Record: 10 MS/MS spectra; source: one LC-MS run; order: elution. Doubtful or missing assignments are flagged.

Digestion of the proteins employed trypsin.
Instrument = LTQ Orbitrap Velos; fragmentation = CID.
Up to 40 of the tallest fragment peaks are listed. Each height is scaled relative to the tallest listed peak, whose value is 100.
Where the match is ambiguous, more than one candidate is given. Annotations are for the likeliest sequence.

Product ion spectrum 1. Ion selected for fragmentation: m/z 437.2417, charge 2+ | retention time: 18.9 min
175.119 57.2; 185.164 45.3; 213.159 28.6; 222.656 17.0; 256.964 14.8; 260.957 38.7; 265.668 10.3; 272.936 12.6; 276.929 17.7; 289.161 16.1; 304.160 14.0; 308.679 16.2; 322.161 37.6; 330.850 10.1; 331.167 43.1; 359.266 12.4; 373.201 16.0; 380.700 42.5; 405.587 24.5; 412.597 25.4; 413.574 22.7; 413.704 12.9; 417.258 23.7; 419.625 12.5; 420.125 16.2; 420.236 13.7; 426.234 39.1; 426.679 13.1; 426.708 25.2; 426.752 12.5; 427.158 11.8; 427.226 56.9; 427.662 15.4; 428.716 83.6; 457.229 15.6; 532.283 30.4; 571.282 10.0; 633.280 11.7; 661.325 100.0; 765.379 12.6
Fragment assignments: y1 +R 175.119; y3 +GG 289.161; y4 +K 417.258; y5 +D 532.283; y6 +E 661.325; y6++ 331.167; y7++ +V 380.700; b2 +IV 213.159; b4 +ED 457.229; y6-H2O++ 322.161; a2 185.164
Matches:
1) IVEDKGGR 0.99
Formula: C36H64N12O13 | Backbone bonds with an ion: 6 of 7 | Order not shown by the fragments: none

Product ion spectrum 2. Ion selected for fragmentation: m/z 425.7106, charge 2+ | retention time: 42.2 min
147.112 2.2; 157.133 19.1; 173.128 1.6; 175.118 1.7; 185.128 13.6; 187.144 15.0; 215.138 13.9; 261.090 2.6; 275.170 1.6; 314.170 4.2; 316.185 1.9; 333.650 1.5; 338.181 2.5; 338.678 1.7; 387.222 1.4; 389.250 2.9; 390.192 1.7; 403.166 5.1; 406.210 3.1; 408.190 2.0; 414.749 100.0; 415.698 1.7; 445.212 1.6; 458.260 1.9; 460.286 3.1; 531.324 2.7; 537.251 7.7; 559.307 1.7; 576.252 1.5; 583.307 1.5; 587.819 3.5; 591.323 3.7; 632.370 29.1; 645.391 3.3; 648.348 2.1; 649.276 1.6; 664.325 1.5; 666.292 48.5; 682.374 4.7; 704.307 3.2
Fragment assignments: y1 +K 147.112; y2 +Q 275.170; y3 +M 406.210; y4 +M 537.251; y5 +E 666.292; y5++ 333.650; y6++ +L 390.192; b2 +AL 185.128; b3 +E 314.170; b4 +M 445.212; b5 +M 576.252; b6 +Q 704.307; a2 157.133
Matches:
1) ALEMMQK 0.99
Formula: C35H63N9O11S2 | Backbone bonds with an ion: 6 of 6 | Order not shown by the fragments: none

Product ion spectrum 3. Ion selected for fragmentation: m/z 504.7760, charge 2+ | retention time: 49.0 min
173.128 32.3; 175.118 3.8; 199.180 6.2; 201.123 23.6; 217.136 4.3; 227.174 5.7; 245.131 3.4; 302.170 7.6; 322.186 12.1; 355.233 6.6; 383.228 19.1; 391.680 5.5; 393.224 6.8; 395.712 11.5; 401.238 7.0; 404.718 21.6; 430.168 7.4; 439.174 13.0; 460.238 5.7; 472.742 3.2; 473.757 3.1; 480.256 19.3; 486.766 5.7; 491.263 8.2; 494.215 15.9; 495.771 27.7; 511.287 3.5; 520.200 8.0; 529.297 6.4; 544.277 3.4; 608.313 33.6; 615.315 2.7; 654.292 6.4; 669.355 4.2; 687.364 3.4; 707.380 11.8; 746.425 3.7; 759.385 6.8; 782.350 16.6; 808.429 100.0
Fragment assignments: y1 +R 175.118; y2 +F 322.186; y3 +A 393.224; y4 +S 480.256; y5 +Q 608.313; y6 +V 707.380; y7 +T 808.429; y7++ 404.718; b2 +TV 201.123; b3 +T 302.170; b4 +V 401.238; b5 +Q 529.297; b7 +SA 687.364; y7-H2O++ 395.712; b4-H2O 383.228; b5-H2O 511.287; b7-H2O 669.355; a2 173.128; p-H2O++ 495.771
Matches:
1) TVTVQSAFR 0.99
Formula: C44H73N13O14 | Backbone bonds with an ion: 7 of 8 | Order not shown by the fragments: T1-V2

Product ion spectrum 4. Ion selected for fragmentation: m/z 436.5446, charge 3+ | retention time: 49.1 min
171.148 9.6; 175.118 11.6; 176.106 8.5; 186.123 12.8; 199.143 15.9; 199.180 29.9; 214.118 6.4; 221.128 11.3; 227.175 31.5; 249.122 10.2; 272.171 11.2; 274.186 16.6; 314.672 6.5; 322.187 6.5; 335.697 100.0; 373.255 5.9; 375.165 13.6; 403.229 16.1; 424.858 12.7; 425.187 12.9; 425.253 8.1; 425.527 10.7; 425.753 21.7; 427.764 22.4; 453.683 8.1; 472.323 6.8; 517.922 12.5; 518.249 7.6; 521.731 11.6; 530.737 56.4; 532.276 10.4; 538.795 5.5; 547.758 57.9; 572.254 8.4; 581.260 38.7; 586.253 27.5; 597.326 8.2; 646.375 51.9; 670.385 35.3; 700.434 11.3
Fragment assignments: y1 +R 175.118; y9++ 547.758; b2 +NV 214.118; a2 186.123
Matches:
1) NVEKEAEDFAR 0.60
2) something else 0.40

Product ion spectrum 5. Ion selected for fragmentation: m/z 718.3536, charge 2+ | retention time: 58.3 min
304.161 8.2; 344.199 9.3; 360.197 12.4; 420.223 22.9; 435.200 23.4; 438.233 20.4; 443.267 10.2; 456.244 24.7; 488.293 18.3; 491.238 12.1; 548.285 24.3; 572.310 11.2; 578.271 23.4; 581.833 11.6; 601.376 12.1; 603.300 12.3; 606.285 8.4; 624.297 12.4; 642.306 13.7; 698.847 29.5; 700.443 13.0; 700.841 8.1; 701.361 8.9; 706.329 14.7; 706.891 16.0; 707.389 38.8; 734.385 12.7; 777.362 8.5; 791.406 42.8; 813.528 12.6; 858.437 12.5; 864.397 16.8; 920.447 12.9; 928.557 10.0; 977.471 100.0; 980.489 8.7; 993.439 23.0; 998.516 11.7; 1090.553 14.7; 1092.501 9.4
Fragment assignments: y3 +ANR 360.197; y4 +M 491.238; y5 +S 578.271; y6 +Q 706.329; y7 +A 777.362; y8 +S 864.397; y9 +E 993.439; y10 +V 1092.501; y11++ +L 603.300; b3 +MVL 344.199; b4 +V 443.267; b5 +E 572.310; b8 +SAQ 858.437
Matches:
1) MVLVESAQSMANR 0.99
Formula: C58H102N18O20S2 | Backbone bonds with an ion: 9 of 12 | Order not shown by the fragments: M1-V2, A11-R13

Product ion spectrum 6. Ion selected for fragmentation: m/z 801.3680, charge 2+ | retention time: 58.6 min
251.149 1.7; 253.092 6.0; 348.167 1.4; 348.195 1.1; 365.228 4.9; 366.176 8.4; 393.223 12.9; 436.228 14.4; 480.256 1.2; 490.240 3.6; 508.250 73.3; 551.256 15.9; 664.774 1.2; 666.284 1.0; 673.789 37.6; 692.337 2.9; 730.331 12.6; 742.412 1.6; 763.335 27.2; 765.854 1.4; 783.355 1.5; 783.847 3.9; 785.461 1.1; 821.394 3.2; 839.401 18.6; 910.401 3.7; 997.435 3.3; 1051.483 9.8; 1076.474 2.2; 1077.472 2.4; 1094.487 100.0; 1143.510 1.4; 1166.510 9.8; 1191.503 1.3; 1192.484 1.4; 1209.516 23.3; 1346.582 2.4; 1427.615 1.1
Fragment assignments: y3 +FNR 436.228; y4 +D 551.256; y5 +D 666.284; y6 +P 763.335; y7 +F 910.401; y8 +S 997.435; y9 +P 1094.487; y10 +D 1209.516; y11 +H 1346.582; y11++ 673.789; y12++ +L 730.331; y13++ +A 765.854; b4 393.223; b5 +D 508.250; b7 +PS 692.337; b8 +F 839.401; b10 +PD 1051.483; b11 +D 1166.510; b13 +FN 1427.615; y9-H2O 1076.474; y9-NH3 1077.472; y10-H2O 1191.503; y10-NH3 1192.484; b5-H2O 490.240; b8-H2O 821.394; a4 365.228; a5 480.256; int. LH 251.149; int. HD 253.092; int. LHD 366.176
Matches:
1) AALHDPSFPDDFNR 0.99
Formula: C71H100N20O23 | Backbone bonds with an ion: 12 of 13 | Order not shown by the fragments: F12-N13

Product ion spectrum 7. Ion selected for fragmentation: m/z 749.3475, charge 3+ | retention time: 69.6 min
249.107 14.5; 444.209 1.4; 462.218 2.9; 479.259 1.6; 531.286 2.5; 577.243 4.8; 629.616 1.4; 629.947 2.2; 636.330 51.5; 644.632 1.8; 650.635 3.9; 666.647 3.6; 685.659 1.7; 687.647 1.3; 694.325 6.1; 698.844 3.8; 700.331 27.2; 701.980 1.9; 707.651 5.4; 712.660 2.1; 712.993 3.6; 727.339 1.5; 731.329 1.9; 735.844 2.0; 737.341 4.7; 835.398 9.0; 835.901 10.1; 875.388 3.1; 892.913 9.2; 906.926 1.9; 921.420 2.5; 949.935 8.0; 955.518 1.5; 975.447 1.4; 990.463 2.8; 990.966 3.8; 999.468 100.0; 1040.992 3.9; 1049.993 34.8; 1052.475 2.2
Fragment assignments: y2 +TE 249.107; y5 +GGV 462.218; y6 +D 577.243; b4 479.259; b12++ 698.844; b14++ +SW 835.398; b15++ +D 892.913; b16++ +G 921.420; b17++ +G 949.935; b18++ +V 999.468; b19++ +T 1049.993; y5-H2O 444.209; y16-H2O++ 875.388; b18-H2O++ 990.463; b19-H2O++ 1040.992; b14++ isotope 835.901; b18-H2O++ isotope 990.966
Matches:
1) DLIHPTYVGREDSWDGGVTE 0.90
Formula: C98H144N26O35 | Backbone bonds with an ion: 8 of 19 | Order not shown by the fragments: D1-H4, P5-D12, S13-W14

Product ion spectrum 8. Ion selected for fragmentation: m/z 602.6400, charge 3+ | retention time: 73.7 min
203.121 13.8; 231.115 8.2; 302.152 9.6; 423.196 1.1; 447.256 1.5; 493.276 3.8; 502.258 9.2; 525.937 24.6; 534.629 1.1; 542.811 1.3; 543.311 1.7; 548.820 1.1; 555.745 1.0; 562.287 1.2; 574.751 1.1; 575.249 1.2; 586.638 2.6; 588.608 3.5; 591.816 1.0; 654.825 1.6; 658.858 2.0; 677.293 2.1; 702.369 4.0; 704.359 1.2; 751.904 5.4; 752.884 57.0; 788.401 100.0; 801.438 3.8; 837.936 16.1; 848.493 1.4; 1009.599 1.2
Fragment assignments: y11++ 654.825; y12++ +V 704.359; y13++ +P 752.884; y13+++ 502.258; y14++ +A 788.401; y14+++ 525.937; y15++ +V 837.936; b2 +MV 231.115; b3 +A 302.152; a2 203.121
Matches:
1) MVAPVVDELAEEYKGR 0.90
Formula: C79H128N20O26S | Backbone bonds with an ion: 5 of 15 | Order not shown by the fragments: V6-R16

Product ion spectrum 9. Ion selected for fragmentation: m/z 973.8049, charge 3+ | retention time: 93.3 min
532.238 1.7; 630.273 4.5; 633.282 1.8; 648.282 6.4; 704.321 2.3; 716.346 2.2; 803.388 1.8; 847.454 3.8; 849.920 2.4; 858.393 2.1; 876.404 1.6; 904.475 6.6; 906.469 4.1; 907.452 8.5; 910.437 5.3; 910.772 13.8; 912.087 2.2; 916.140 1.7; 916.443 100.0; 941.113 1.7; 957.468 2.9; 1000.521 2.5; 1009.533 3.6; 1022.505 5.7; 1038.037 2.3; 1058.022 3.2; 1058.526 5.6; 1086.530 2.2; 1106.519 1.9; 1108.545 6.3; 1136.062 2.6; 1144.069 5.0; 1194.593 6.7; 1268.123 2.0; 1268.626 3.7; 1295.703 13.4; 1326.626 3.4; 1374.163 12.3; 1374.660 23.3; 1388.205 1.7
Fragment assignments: y16++ 907.452; y18++ +VM 1022.505; y19++ +A 1058.022; y20++ +T 1108.545; y21++ +A 1144.069; y22++ +T 1194.593; y23++ +F 1268.123; y25++ +PD 1374.163; y25+++ 916.443; b5 532.238; b6 +T 633.282; b7 +A 704.321; b9 +TA 876.404; b11 +VM 1106.519; b9-H2O 858.393; b10-H2O 957.468; y19++ isotope 1058.526; y23++ isotope 1268.626; y25++ isotope 1374.660
Matches:
1) TAPDFTATAVMGDNSFNDKFTLSEVLK 0.90
Formula: C129H199N31O44S | Backbone bonds with an ion: 8 of 26 | Order not shown by the fragments: T1-A2, P3-D4, V10-M11, G12-K27

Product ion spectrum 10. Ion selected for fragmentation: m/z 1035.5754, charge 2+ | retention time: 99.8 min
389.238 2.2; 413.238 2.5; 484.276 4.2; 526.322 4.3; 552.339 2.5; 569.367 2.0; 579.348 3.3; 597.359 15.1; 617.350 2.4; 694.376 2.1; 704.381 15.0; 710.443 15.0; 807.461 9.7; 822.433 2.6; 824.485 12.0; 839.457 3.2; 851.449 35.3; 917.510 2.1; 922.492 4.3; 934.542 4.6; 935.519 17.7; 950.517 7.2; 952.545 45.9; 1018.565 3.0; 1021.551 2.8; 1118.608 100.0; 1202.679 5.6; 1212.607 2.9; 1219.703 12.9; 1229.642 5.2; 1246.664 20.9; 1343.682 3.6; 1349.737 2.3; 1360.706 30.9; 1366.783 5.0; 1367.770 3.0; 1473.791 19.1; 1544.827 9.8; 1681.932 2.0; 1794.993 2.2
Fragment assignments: y3 +LEK 389.238; y5 +DL 617.350; y6 +S 704.381; y7 +F 851.449; y8 +V 950.517; y9 +A 1021.551; y10 +P 1118.608; y11 +Q 1246.664; y12 +N 1360.706; y13 +L 1473.791; y14 +A 1544.827; y17++ +ADL 922.492; b4 413.238; b5 +L 526.322; b6 +A 597.359; b7 +L 710.443; b8 +N 824.485; b9 +Q 952.545; b12 +PAV 1219.703; b17 1794.993; y11-NH3 1229.642; y12-NH3 1343.682; b6-H2O 579.348; b8-NH3 807.461; b9-H2O 934.542; b9-NH3 935.519; b12-NH3 1202.679; b13-NH3 1349.737; a6 569.367
Matches:
1) ILADLALNQPAVFSDLLEK 0.99
Formula: C95H156N22O29 | Backbone bonds with an ion: 14 of 18 | Order not shown by the fragments: A3-D4, D15-L16, E18-K19